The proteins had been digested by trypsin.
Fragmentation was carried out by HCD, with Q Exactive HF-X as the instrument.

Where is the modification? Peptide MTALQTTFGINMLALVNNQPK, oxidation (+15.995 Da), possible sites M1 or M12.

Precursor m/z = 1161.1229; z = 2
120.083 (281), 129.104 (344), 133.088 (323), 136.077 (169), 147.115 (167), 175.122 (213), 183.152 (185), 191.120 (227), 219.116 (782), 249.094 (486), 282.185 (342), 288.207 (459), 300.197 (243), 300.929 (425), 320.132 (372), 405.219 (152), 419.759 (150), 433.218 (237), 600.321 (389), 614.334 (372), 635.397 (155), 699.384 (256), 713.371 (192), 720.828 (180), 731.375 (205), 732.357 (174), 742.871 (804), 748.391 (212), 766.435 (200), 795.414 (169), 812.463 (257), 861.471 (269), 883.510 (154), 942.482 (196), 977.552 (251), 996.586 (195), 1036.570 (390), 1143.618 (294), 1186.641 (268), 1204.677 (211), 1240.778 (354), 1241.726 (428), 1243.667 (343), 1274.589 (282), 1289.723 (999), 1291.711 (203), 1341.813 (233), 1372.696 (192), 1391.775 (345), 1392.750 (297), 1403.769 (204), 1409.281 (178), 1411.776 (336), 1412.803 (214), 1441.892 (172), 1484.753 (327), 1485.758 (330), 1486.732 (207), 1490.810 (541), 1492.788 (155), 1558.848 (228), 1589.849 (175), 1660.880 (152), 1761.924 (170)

The peptide is M(+15.99)TALQTTFGINMLALVNNQPK; the site is M1. Modification at M1 explains b2 at 249.094, b3 at 320.132 and y13 at 1411.776; modification at M12 does not.

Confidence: 0.99
Fragment annotation: imm F = 120.083, y1-18 = 129.104, y1 = 147.115, b2 = 249.094, b3 = 320.132, a4 = 405.219, b4 = 433.218, y5 = 600.321, y6 = 699.384, y7 = 812.463, y8 = 883.510, y9 = 996.586, y13 = 1411.776, y14 = 1558.848
Looks chimeric with: VSIVGSGMVSNPGVAAQMFTVLR (2+, m/z 1160.61): y1 = 175.122, y2 = 288.207, b3 = 300.197, y5 = 635.397, y6 = 766.435, y9 = 1036.570, y12 = 1289.723, y13 = 1403.769